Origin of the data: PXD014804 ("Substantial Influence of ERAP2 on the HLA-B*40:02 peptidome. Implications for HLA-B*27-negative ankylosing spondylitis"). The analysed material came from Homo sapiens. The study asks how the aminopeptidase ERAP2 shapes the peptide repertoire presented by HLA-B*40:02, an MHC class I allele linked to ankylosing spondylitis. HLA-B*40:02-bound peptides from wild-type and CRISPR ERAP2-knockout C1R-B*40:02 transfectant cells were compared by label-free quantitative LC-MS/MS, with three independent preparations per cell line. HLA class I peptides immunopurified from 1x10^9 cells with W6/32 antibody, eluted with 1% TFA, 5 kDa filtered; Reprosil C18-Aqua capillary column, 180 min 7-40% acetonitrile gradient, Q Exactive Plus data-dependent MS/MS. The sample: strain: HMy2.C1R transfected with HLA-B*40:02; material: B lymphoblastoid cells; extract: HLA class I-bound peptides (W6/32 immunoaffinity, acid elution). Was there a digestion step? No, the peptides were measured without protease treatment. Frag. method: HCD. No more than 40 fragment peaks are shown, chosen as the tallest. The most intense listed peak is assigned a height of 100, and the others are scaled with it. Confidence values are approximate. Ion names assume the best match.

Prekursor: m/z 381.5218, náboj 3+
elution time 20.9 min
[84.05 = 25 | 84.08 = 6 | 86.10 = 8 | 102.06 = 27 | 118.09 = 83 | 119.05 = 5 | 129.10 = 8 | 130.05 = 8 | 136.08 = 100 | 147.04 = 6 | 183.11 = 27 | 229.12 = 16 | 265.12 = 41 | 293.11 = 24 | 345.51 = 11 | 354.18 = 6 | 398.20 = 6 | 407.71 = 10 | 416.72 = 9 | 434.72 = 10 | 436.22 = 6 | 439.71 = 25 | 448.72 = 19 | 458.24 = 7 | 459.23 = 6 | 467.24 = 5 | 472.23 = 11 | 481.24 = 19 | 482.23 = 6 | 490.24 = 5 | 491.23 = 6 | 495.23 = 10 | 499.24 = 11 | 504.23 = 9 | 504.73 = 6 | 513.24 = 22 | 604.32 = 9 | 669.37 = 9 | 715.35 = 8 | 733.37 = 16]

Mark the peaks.
118.09 [y1], 293.11 [b2], 398.20 [b6^2], 448.72 [b7^2], 513.24 [b8^2], 229.12 [y2-H2O], 416.72 [y7-H2O^2], 481.24 [y8-H2O^2], 439.71 [b7-H2O^2], 504.23 [b8-H2O^2], 504.73 [b8-NH3^2], 265.12 [a2], 84.05 [imm E-H2O], 84.08 [imm K-NH3], 102.06 [imm E], 136.08 [imm Y]

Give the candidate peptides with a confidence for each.
YEKRM[Oxidation]ATEV
Assignment confidence: 0.99
Lower-ranked matches: none close

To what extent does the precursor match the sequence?
Error in ppm: -0.2 (calculated m/z 381.5219).